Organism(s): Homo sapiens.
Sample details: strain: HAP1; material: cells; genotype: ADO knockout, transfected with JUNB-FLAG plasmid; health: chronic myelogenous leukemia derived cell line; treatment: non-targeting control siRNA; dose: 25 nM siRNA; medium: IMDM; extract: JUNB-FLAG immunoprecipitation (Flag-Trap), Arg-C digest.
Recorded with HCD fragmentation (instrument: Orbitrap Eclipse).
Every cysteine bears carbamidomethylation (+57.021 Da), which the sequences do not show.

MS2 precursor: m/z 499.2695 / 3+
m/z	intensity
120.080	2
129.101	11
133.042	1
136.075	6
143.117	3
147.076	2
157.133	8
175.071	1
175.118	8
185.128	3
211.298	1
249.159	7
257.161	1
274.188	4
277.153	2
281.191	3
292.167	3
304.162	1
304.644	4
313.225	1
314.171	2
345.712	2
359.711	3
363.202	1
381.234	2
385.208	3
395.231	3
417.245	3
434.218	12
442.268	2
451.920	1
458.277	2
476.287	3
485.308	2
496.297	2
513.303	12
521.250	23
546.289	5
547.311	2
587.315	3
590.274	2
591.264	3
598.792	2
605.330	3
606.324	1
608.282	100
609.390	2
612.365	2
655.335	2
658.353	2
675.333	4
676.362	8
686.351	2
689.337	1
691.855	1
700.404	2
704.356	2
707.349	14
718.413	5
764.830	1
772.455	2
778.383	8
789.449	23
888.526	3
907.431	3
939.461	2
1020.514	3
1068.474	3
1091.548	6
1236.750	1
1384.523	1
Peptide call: IYKALEAVSSCVR - high
Modified residues: only the fixed ones | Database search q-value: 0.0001 | Protein match: Methionine--tRNA ligase, mitochondrial (MARS2, Q96GW9) | Position in protein: 469-481 | Organism: Homo sapiens
Ions assigned: imm. C(cam) 133.042; imm. Y 136.075; SS-CO internal 147.076; AL-CO internal 157.133; SS internal 175.071; y1 175.118; AL internal 185.128; a2 249.159; y2-NH3 257.161; y2 274.188; b2 277.153; YK internal 292.167; y5++ 304.644; KAL internal 313.225; ALE internal 314.171; b6++ 359.711; YKA internal 363.202; ALEA internal 385.208; b7++ 395.231; y3 434.218; KALE internal 442.268; b4-H2O 458.277; b4 476.287; y4 521.250; y5-H2O 590.274; y5 608.282; y6-H2O 689.337; y12++ 691.855; b6-H2O 700.404; y6 707.349; b6 718.413; y7 778.383; b7 789.449; b8 888.526; y8 907.431; y9 1020.514; y10 1091.548